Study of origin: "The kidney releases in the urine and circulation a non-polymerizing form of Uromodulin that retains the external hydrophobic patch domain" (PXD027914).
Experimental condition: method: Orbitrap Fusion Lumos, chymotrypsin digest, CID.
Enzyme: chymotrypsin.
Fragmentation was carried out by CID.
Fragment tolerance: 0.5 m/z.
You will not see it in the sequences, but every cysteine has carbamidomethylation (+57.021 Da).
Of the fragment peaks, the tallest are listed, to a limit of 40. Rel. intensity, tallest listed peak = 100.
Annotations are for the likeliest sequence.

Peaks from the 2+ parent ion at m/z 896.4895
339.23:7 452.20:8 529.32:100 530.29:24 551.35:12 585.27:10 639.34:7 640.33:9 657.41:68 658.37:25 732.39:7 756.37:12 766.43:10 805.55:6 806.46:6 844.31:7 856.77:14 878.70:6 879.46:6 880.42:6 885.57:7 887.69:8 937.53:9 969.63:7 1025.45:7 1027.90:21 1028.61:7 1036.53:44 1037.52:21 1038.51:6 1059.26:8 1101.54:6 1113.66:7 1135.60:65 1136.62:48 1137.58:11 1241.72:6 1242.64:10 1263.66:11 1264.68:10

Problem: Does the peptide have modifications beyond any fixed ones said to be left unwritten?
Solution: Yes, report cyclisation to pyroglutamate on the N-terminus.

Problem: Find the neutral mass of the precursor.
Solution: 1790.964 Da, calculated as (m/z − 1.00728) × 2.

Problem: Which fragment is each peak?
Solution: y_5 (529.32) | y_6 (657.41) | b_12 (1135.60) | b_12 isotope (1136.62) | b_11 (1036.53) | y_6 isotope (658.37) | y_5 isotope (530.29) | b_11 isotope (1037.52) | y_7 (756.37) | b_5 (551.35) | b_13 (1263.66) | b_13 isotope (1264.68) | b_7 (766.43) | y_6-NH3 (640.33) | b_10 (937.53) | b_4 (452.20) | parent-H2O^2+ (887.69) | y_10 (969.63) | y_6-H2O (639.34) | y_12 (1113.66) | b_3 (339.23) | b_8-NH3 (806.46) | y_13 (1241.72) | b_8-H2O (805.55) | b_9 (880.42)

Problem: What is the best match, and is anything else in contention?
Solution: (-17.03)-QVQLVQSGGGVVQPGRSL [secure]

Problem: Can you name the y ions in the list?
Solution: y5, y6, y7, y10, y12 and y13.